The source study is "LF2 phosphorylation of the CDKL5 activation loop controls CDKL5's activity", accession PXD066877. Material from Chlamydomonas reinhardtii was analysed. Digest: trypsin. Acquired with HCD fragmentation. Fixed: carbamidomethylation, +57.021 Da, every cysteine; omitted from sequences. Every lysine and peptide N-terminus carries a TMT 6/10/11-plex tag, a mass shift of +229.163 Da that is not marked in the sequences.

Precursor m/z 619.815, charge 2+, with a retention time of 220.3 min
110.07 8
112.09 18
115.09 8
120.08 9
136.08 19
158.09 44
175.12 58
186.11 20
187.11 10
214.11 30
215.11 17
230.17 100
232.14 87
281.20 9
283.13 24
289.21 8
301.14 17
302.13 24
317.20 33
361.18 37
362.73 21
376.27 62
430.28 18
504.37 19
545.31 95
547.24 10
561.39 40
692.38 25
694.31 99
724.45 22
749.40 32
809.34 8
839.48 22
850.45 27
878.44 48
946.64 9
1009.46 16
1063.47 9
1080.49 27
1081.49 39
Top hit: SLDFGEEGR
Estimated confidence: very high
PTMs: only the fixed ones
Matched intensity: 63%
Cleavages seen: 8 of 8
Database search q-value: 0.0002
Species: Chlamydomonas reinhardtii
Observed mass: 1237.615 Da
Peak labels: y1 (175.12), y2 (232.14), y3 (361.18), y5 (547.24), y6 (694.31), y7 (809.34), b1 (317.20), b2 (430.28), b3 (545.31), b4 (692.38), b5 (749.40), b6 (878.44), y1-NH3 (158.09), y2-NH3 (215.11), a1 (289.21), a6 (850.45), imm. R-NH3 (112.09), imm. F (120.08), whole tag (230.17)